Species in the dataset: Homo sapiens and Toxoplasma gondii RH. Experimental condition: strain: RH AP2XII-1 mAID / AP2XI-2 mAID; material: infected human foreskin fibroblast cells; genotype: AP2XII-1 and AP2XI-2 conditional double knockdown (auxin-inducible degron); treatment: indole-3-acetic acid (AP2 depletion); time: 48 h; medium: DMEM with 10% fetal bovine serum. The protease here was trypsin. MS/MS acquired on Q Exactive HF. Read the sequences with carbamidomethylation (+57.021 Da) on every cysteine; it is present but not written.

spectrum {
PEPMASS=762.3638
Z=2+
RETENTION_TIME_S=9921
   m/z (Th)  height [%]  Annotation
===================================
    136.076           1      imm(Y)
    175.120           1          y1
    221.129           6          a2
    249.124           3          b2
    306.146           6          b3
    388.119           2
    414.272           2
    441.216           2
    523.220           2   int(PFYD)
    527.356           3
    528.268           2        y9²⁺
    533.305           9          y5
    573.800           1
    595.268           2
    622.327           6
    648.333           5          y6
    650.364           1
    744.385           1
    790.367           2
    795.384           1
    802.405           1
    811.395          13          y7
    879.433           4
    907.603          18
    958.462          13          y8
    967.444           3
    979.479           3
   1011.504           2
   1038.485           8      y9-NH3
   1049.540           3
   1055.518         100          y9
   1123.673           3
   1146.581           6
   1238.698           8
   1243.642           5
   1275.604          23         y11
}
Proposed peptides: {"TFGYPFYDTSLGR": 0.99}
Mods: none; Chemical formula: C72H98N16O21; Calculated mass: 1522.7092 Da; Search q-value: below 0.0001; Protein: Microneme protein 21 (TGRH88_042550, A0A7J6K0L7); Position in protein: 94-106; Organism: Toxoplasma gondii; Residues whose order the peaks leave open: T1-F2, T9-G12